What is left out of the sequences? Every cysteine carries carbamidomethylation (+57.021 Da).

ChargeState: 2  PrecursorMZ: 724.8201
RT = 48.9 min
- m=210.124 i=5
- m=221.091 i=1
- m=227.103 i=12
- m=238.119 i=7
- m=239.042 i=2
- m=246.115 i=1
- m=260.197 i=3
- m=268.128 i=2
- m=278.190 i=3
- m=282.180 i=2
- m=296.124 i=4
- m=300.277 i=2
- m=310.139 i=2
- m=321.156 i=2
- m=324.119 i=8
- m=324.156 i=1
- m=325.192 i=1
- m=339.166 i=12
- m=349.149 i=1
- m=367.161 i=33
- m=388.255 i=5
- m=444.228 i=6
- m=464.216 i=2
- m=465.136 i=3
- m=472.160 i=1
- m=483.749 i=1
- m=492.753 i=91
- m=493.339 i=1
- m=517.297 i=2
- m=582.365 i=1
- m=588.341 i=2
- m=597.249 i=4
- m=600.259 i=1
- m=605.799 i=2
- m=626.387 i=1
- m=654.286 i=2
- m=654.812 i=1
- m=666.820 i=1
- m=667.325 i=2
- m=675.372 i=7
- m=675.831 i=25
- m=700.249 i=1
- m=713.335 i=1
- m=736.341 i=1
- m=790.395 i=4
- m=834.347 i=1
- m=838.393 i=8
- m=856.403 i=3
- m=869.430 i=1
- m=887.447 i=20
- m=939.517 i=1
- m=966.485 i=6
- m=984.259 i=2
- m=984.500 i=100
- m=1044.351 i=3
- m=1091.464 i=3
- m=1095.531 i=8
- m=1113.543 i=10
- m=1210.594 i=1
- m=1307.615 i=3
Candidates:
- AS(ph)PEPPDSAEGALK (confidence 99%)
Mods: phosphorylation on S2
Chemical formula: C58H94N15O26P
Calculated mass: 1447.6232 Da
Mass error: +1.7 ppm
Matched intensity: 82%
Cleavages seen: 10 of 13
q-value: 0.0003
Protein: Probable E3 ubiquitin-protein ligase IRF2BPL (IRF2BPL, Q9H1B7)
Residues: 546-559
Measured neutral mass: 1447.626 Da
Assignments:
| m/z | ion |
|---|---|
| 227.103 | int PE |
| 238.119 | b3-H3PO4 |
| 239.042 | b2 |
| 260.197 | y2 |
| 310.139 | int PPD |
| 324.156 | int PEP |
| 367.161 | b4-H3PO4 |
| 388.255 | y4 |
| 444.228 | y9^2+ |
| 464.216 | b5-H3PO4 |
| 465.136 | b4 |
| 483.749 | y10-H2O^2+ |
| 492.753 | y10^2+ |
| 517.297 | y5 |
| 588.341 | y6 |
| 597.249 | int PPDSAE |
| 605.799 | y12^2+ |
| 675.372 | y7 |
| 675.831 | precursor-H3PO4^2+ |
| 790.395 | y8 |
| 869.430 | y9-H2O |
| 887.447 | y9 |
| 966.485 | y10-H2O |
| 984.500 | y10 |
| 1091.464 | b12-H3PO4 |
| 1095.531 | y11-H2O |
| 1113.543 | y11 |
| 1210.594 | y12 |

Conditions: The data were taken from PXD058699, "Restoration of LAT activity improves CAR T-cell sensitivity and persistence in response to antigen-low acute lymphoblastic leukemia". The sample is from Homo sapiens. Experimental condition: strain: Jurkat (CD22BBz CAR clone) co-incubated with NALM6; material: cells; time: 15 min co-incubation; extract: phosphopeptides (TiO2 and Fe-NTA enrichment); fraction: high pH fraction 5. The digesting enzyme was trypsin. Data were collected with HCD fragmentation on Q Exactive HF-X.